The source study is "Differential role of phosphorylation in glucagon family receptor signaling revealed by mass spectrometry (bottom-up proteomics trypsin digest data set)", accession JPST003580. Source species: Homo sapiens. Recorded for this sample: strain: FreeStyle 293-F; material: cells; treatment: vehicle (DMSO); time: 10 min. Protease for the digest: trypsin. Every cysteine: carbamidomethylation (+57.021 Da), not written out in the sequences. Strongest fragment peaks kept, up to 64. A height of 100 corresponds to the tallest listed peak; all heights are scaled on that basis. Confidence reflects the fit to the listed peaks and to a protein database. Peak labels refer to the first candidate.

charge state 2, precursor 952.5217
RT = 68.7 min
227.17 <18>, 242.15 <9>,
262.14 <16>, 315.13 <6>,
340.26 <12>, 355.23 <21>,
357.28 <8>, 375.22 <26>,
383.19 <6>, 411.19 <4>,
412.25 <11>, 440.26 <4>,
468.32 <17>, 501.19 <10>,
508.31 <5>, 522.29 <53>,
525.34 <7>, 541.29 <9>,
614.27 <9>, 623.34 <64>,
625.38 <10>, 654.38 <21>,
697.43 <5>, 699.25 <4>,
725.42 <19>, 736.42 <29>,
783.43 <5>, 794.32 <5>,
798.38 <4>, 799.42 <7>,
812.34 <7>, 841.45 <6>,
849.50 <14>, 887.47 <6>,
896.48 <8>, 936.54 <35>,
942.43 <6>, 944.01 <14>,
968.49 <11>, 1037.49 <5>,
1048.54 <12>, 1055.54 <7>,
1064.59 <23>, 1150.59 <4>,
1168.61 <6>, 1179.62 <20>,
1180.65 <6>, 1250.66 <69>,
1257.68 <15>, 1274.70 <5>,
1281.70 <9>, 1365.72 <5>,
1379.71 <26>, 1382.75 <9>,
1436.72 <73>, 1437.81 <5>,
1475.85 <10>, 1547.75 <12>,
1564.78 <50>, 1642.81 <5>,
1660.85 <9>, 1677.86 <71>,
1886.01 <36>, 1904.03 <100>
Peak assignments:
| m/z | ion |
|---|---|
| 1904.03 | parent |
| 1436.72 | y13 |
| 1677.86 | y15 |
| 1250.66 | y11 |
| 623.34 | y5 |
| 522.29 | y4 |
| 1564.78 | y14 |
| 936.54 | y8 |
| 736.42 | y6 |
| 375.22 | y3 |
| 1379.71 | y12 |
| 1064.59 | y9 |
| 355.23 | int. LLQ |
| 654.38 | b6 |
| 1179.62 | y10 |
| 725.42 | b7 |
| 227.17 | b2 |
| 468.32 | b4 |
| 262.14 | y2 |
| 849.50 | y7 |
| 944.01 | parent-NH3^2 |
| 1547.75 | y14-NH3 |
| 340.26 | b3 |
| 968.49 | b9 |
| 412.25 | int. LLQG |
| 1382.75 | b13 |
| 1660.85 | y15-NH3 |
| 242.15 | int. LQ |
| 1281.70 | b12 |
| 1055.54 | b10 |
| 525.34 | b5 |
| 887.47 | y16-NH3^2 |
| 315.13 | int. QGE |
| 1168.61 | b11 |
| 1365.72 | b13-NH3 |
| 508.31 | b5-NH3 |
| 697.43 | a7 |
| 1150.59 | b11-H2O |
Interpretation: LLLQGEADQSLLTFIDK
Confidence: 99%
Modifications: none
Molecular formula: C86H142N20O28
Calculated mass: 1903.0302 Da
Mass error: -0.7 ppm
Bond coverage: 14 of 16
Species: Homo sapiens
Stretches of unproven order: D16-K17